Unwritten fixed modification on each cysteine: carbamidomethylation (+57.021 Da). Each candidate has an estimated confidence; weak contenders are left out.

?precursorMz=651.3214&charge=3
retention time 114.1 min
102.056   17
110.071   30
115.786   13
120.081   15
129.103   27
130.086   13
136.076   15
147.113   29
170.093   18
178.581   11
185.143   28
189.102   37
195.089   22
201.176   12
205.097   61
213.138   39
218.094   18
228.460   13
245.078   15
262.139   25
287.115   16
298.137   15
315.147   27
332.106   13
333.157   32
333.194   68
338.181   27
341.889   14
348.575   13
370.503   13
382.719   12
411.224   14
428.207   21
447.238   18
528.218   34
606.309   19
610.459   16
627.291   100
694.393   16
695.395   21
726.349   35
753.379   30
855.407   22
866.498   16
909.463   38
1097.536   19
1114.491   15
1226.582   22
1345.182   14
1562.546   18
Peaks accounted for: imm. E (102.056) | imm. H (110.071) | imm. F (120.081) | y_1-H2O (129.103) | y_1-NH3 (130.086) | y_1 (147.113) | b_2 (195.089) | y_2 (262.139) | b_8++ (428.207) | b_5 (528.218) | y_5 (606.309) | b_6 (627.291) | b_7 (726.349) | y_6 (753.379) | b_8 (855.407) | y_8 (909.463) | y_10 (1097.536) | y_11 (1226.582)
Best hit: HGADFVVESTGVFTDKDK
Estimated confidence: 0.99
PTMs: none
Formula: C86H130N22O30
Calculated mass: 1950.9323 Da
Intensity explained: 43%
Protein match: Glyceraldehyde-3-phosphate dehydrogenase, cytosolic (GAPC, P34923)
Observed mass: 1950.942 Da

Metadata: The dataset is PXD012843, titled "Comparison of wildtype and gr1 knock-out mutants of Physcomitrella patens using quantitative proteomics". Sample origin: Physcomitrium patens. Experimental condition: material: protonema; treatment: low light; mixed genotypes: wild type background (plastid roGFP2 sensor line) and gr1 knockout. Enzymatic digestion was performed using trypsin. Fragment spectra were generated by HCD and measured on Q Exactive.